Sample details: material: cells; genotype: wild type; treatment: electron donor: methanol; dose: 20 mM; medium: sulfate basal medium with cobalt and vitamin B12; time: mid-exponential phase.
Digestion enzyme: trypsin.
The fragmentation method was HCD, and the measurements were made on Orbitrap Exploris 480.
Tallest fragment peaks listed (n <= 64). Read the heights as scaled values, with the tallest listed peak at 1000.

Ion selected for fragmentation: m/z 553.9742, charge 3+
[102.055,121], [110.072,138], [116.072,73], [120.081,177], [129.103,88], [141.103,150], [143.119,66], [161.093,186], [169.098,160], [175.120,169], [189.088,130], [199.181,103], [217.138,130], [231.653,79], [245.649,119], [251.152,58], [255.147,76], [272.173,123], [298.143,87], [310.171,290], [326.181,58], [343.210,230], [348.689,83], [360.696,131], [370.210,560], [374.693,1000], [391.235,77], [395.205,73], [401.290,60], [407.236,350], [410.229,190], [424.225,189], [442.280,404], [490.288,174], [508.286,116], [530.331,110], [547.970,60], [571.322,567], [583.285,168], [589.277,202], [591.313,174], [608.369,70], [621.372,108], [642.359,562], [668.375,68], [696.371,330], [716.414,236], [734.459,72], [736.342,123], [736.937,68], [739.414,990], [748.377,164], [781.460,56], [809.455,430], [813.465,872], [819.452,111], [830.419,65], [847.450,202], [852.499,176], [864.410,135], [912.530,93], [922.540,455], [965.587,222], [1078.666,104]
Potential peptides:
- RVPHEEVPWELLR [0.99]
PTMs: none
Theoretical neutral mass: 1658.8893 Da
Precursor error: +6.9 ppm
Intensity explained: 34%
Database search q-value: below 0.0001
From protein: 4-alpha-glucanotransferase (malQ, A0A4P6HLQ4)
Precursor neutral mass: 1658.901 Da
Residues the ladder does not order: R1-H4
Peak annotations: b6++ 374.693 | y6 813.465 | y6++ 407.236 | b5++ 310.171 | y5 716.414 | b7 847.450 | b7++ 424.225 | b4 490.288 | y1 175.120 | b6 748.377 | Imm-H 110.072 | Imm-E 102.055 | b4++ 245.649 | a7 819.452 | y4 530.331 | y7 912.530 | b7-NH3 830.419 | y3 401.290 | prec-H2O+++ 547.970
Looks chimeric with: TSSGIHILLPAEVAPR/3 at m/z 554.32, with b2 189.088 | y2 272.173 | y3 343.210 | y4 442.280 | y5 571.322 | b6 583.285 | y6 642.359 | b7 696.371 | y7 739.414 | b8 809.455 | y8 852.499 | b9 922.540 | y9 965.587 | y10 1078.666